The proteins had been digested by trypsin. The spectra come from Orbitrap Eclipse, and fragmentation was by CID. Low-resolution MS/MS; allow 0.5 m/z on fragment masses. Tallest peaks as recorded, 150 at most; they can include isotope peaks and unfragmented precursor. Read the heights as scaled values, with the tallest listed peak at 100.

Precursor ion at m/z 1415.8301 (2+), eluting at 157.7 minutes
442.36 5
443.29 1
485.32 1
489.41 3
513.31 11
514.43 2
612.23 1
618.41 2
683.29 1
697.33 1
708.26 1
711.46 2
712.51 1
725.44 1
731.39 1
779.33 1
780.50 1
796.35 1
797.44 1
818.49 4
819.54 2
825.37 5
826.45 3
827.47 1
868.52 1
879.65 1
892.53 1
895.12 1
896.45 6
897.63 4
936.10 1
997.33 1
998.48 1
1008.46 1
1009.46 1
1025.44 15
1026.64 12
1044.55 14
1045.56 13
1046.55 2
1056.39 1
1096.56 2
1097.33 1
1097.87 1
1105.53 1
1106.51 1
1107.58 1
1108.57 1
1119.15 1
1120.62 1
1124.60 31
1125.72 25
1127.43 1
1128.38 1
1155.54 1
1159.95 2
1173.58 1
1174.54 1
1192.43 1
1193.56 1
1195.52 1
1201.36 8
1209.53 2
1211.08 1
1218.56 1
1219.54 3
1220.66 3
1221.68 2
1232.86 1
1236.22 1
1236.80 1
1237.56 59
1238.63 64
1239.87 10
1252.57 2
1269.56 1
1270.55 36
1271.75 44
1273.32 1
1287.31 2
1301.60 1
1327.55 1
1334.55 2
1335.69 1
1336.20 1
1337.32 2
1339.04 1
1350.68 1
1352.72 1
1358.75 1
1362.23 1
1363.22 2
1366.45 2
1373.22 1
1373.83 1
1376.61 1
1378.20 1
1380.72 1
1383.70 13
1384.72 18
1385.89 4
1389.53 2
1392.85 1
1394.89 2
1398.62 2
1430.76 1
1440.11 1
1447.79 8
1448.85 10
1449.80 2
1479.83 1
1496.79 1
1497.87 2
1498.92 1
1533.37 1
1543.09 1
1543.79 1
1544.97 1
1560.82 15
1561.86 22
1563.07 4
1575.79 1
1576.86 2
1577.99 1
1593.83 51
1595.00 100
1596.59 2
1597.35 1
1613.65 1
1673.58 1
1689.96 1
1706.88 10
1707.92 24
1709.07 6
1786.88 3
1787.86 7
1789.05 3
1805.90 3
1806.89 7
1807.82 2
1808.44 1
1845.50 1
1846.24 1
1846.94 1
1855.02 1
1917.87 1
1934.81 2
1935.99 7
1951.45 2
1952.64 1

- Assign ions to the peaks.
  * 489.41 = y2 +LK(tmt)
* 618.41 = y3 +E
* 818.49 = y5 +SL
* 1044.55 = y7 +PE
* 1270.55 = y9 +PE
* 1383.70 = y10 +L
* 1593.83 = y12 +PI
* 1706.88 = y13 +L
* 1805.90 = y14 +V
* 442.36 = b2 +(tmt)-VI
* 513.31 = b3 +A
* 825.37 = b6 +PTN
* 896.45 = b7 +A
* 1025.44 = b8 +E
* 1124.60 = b9 +V
* 1237.56 = b10 +L
* 1447.79 = b12 +PI
* 1560.82 = b13 +L
* 1786.88 = b15 +PE
* 1576.86 = y12-NH3
* 1787.86 = y14-H2O
* 1219.54 = b10-H2O
* 443.29 = b2 13C
* 514.43 = b3 13C
* 819.54 = y5 13C
* 826.45 = b6 13C
* 897.63 = b7 13C
* 1026.64 = b8 13C
* 1125.72 = b9 13C
* 1577.99 = y12-NH3 13C

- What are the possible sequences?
  (tmt)-VIAPTNAEVLPILPEPESLELK(tmt)
How sure: 99%

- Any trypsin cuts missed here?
  The peptide contains none.